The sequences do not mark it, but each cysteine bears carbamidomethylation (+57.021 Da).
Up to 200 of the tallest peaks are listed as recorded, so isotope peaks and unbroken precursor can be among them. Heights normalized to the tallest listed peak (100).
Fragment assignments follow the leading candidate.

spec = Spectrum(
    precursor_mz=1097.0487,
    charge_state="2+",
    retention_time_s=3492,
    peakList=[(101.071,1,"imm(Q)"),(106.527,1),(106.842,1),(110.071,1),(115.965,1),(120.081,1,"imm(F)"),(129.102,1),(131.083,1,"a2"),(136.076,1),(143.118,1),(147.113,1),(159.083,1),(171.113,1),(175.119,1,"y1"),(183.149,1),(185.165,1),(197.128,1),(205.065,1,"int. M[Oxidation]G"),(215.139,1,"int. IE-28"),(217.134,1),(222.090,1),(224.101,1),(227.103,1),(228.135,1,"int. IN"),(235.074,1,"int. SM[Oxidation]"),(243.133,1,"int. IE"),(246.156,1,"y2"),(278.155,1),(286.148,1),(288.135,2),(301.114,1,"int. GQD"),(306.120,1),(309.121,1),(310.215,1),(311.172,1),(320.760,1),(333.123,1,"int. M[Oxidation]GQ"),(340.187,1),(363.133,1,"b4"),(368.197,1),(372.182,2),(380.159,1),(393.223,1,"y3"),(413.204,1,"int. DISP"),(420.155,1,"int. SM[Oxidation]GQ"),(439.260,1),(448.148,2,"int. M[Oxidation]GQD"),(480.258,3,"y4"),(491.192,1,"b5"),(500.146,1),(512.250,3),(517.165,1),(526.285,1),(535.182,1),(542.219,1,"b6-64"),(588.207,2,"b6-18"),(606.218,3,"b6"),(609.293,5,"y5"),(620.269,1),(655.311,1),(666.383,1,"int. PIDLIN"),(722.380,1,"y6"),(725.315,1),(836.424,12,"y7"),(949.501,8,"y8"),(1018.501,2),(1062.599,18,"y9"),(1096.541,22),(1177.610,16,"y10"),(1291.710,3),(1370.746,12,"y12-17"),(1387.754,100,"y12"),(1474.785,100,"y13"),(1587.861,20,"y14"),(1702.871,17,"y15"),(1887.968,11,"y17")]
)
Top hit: ASM[Oxidation]GQDISPIDLINIESFAR
Confidence: 0.99
Calculated mass: 2192.0783 Da; Error: +2.1 ppm; Bond coverage: 16 of 19; From protein: Nucleolar protein 56 (PPAR00522_LOCUS3301, A0A7S0YB79); Position in protein: 253-272; Neutral mass: 2192.083 Da

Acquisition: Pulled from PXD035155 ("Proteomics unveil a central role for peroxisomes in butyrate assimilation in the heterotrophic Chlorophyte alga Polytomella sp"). Material from Polytomella sp. SAG 198.80 was analysed. Sample details: strain: SAG 198.80; material: cells; medium: HBP medium with butyrate (1 gC/L); time: exponential growth phase. The proteins underwent trypsin digestion. The peptides were measured on Q Exactive HF.